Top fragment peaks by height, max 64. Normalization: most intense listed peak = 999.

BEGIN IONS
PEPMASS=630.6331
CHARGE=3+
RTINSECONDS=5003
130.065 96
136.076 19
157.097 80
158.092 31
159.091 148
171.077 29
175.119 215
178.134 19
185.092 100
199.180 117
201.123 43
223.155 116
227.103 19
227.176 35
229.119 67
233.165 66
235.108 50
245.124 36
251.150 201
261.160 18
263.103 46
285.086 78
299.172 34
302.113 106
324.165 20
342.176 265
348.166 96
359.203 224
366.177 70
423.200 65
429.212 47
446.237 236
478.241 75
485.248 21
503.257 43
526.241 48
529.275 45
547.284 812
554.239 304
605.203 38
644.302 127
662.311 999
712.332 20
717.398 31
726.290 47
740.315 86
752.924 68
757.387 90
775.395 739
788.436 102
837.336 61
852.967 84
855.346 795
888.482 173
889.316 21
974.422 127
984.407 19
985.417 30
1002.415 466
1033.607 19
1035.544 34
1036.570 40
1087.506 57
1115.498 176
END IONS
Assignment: HLDGMWDFLIDTSPSR, probability 99%
PTMs: none
Chemical formula: C84H124N22O26S
Calculated monoisotopic mass: 1888.8778 Da
Error: -0.2 ppm
Matched intensity: 89%
Bond coverage: 13 of 15
Taxon: Dreissena polymorpha
Stretches of unproven order: H1-L2, P14-S15
Ion assignments: y(6) at 662.31, y(5) at 547.28, b(7) at 855.35, y(7) at 775.40, b(8) at 1002.42, b(5) at 554.24, y(3)-NH3 at 342.18, y(4) at 446.24, y(3) at 359.20, y(1) at 175.12, b(2) at 251.15, b(9) at 1115.50, y(8) at 888.48, immonium W at 159.09, y(6)-H2O at 644.30, a(8) at 974.42, LI-CO internal at 199.18, a(2) at 223.16, WD internal at 302.11, SP internal at 185.09, b(3)-H2O at 348.17, y(7)-H2O at 757.39, b(6) at 740.32, SP-CO internal at 157.10, b(3) at 366.18, LD internal at 229.12, FL-CO internal at 233.17, b(4) at 423.20, b(7)-H2O at 837.34, a(9) at 1087.51, DF-CO internal at 235.11, a(5) at 526.24, y(4)-NH3 at 429.21, DF internal at 263.10, y(5)-H2O at 529.28, LD-CO internal at 201.12, y(2)-NH3 at 245.12, LI internal at 227.18, y(9) at 1035.54, y(1)-NH3 at 158.09, b(8)-H2O at 984.41, FL internal at 261.16

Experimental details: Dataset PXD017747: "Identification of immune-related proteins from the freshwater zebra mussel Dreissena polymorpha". Sample organism: Dreissena polymorpha. Protease: trypsin. Instrument for these spectra: Q Exactive HF.